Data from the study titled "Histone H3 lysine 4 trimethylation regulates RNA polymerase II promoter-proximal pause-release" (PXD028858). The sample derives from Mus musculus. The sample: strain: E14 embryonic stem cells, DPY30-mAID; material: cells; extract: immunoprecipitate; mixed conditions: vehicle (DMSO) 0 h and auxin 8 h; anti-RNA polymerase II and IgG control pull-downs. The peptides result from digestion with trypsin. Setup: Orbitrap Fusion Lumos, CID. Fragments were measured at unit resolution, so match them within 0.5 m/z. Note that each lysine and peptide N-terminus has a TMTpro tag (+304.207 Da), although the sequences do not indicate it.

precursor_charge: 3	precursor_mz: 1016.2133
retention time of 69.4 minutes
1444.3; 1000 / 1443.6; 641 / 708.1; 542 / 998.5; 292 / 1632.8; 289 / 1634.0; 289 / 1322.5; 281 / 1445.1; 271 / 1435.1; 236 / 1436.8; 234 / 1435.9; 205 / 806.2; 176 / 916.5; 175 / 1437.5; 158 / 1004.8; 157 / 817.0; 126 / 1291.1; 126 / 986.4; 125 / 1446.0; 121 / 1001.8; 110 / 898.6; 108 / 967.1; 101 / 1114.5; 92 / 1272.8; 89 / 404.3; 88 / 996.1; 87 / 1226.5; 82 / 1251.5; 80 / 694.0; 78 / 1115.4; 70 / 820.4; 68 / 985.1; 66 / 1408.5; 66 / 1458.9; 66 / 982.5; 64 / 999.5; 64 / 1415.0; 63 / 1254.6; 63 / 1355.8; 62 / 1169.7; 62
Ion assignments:
b7++ 708.1
y13+ 1632.8
y13+ 13C 1634.0
y19++ 1322.5
b19++ or y11+ 1436.8
b9++ 806.2
y13++ 817.0
b17++ 1291.1
y7+ 986.4
b11++ 898.6
b12++ 967.1
y8+ 1114.5
y18++ 1272.8
b1+ 404.3
b16++ 1226.5
y9+ 1251.5
y8+ 13C 1115.4
b6+ 982.5
b7+ 1415.0
b15++ 1169.7
Peptide matches: {"VVTTNYKPVANHQYNIEYER": "99%"}
Modifications: only the fixed ones; Elemental formula: C125[13C]14H214N32[15N]4O40; Monoisotopic mass: 3045.6169 Da; Error: +0.4 ppm; Explained intensity: 44%; Protein's organism: Mus musculus; Neutral mass: 3045.618 Da